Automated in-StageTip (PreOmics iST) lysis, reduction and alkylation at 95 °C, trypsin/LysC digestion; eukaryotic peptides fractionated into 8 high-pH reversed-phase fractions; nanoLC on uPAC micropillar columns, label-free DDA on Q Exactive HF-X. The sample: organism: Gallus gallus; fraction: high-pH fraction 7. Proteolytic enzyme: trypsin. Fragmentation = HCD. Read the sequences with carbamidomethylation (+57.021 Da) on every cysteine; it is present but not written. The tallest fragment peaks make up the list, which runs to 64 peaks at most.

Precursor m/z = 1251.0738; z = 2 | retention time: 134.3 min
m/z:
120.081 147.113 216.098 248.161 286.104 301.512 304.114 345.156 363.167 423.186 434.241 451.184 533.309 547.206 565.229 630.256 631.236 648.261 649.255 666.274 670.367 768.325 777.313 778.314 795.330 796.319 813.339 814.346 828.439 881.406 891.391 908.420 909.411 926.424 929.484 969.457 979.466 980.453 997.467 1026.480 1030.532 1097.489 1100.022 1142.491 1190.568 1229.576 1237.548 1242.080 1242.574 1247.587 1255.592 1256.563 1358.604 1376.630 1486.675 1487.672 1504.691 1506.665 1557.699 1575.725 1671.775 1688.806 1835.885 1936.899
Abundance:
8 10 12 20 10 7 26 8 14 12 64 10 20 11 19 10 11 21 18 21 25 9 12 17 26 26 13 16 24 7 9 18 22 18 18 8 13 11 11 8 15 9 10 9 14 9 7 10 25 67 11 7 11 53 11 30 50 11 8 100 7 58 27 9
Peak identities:
120.081: imm(F)
147.113: y(1)
216.098: int. NT
248.161: y(2)
286.104: b(3)-H2O
304.114: b(3)
345.156: int. FNT-H2O
363.167: int. FNT
423.186: a(4)
434.241: y(3)
451.184: b(4)
533.309: y(4)
565.229: b(5)
648.261: b(6)-H2O
649.255: b(6)-NH3
666.274: b(6)
670.367: y(5)
795.330: b(7)-H2O
796.319: b(7)-NH3
813.339: b(7)
828.439: y(7)
908.420: b(8)-H2O
909.411: b(8)-NH3
926.424: b(8)
929.484: y(8)
979.466: b(9)-H2O
997.467: b(9)
1030.532: y(9)
1190.568: y(10)
1229.576: y(11)-H2O
1237.548: b(11)-NH3
1242.080: p-H2O^2
1242.574: p-NH3^2
1247.587: y(11)
1358.604: y(12)-H2O
1376.630: y(12)
1486.675: y(13)-H2O
1487.672: y(13)-NH3
1504.691: y(13)
1557.699: y(14)-H2O
1575.725: y(14)
1671.775: y(15)-NH3
1688.806: y(15)
1835.885: y(16)
Proposed sequence: TSDFNTFLAQEGCTTGTHVWTK
ID confidence: firm
Modifications: only the fixed ones
Molecular formula: C109H161N29O37S
Theoretical neutral mass: 2500.1329 Da
Precursor mass error: +0.1 ppm
Intensity explained: 83%
Cleavages seen: 18 of 21
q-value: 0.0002
Organism: Gallus gallus
Measured neutral mass: 2500.133 Da